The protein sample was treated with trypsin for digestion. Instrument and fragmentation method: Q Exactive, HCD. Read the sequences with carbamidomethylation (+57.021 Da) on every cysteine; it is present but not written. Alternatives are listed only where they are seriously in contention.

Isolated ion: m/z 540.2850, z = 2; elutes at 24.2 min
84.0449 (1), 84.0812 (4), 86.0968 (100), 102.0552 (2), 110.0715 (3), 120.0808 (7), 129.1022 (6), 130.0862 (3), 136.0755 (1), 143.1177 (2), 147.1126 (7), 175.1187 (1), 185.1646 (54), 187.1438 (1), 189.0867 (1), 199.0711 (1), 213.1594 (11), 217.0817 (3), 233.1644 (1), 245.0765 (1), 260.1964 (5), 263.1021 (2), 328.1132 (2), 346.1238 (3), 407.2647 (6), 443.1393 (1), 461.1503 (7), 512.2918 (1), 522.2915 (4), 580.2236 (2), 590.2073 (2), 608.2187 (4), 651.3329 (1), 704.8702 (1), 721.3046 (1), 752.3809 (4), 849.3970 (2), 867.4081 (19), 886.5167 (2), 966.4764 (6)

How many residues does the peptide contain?
Peptide length = 9 residues.

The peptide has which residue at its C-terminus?
The residue is lysine (K).

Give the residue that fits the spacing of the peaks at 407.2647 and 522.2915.
Between the peaks lies a gap of 115.0268, matching aspartate (D), for which the residue mass is 115.0269.

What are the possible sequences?
IVN(deam)TEDFLK
Conf.: 99%
Runners-up: none found

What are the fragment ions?
E-H2O immonium: 84.0449
K-NH3 immonium: 84.0812
L/I immonium: 86.0968
E immonium: 102.0552
F immonium: 120.0808
y1-H2O: 129.1022
y1-NH3: 130.0862
y1: 147.1126
a2: 185.1646
internal N(deam)T-CO: 189.0867
internal N(deam)T-H2O: 199.0711
b2: 213.1594
internal N(deam)T: 217.0817
internal ED: 245.0765
y2: 260.1964
internal DF: 263.1021
internal N(deam)TE-H2O: 328.1132
internal N(deam)TE: 346.1238
y3: 407.2647
internal N(deam)TED: 461.1503
y4: 522.2915
y5: 651.3329
y6: 752.3809
y7-H2O: 849.3970
y7: 867.4081
y8: 966.4764